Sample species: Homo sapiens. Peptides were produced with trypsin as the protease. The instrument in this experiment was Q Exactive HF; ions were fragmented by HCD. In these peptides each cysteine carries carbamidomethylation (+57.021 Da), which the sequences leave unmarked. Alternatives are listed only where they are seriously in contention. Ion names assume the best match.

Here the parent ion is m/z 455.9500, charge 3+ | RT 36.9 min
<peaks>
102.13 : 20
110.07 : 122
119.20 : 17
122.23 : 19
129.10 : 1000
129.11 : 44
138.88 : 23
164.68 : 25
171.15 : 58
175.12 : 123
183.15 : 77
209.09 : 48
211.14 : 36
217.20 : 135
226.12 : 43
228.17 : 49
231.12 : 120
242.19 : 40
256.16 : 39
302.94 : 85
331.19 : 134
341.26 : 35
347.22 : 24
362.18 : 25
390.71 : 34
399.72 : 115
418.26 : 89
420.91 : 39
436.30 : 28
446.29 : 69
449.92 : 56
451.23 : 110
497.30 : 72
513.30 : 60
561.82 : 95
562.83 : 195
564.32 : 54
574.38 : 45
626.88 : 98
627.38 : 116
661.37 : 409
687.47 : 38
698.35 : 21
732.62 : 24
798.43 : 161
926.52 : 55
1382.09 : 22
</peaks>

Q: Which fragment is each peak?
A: 110.07 is imm(H), 129.11 is imm(R), 175.12 is y1, 183.15 is internal-PI-CO, 211.14 is internal-PI, 226.12 is y3++, 228.17 is internal-KV, 242.19 is b2, 331.19 is y5++, 341.26 is b3, 390.71 is y6-H2O++, 399.72 is y6++, 418.26 is y10+++, 451.23 is y3, 513.30 is y8++, 562.83 is y9++, 564.32 is y4, 626.88 is y10++, 627.38 is y10++ isotope, 661.37 is y5, 687.47 is b6-H2O, 798.43 is y6, 926.52 is y7

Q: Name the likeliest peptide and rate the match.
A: IKVVKHPIFER
Confidence: firm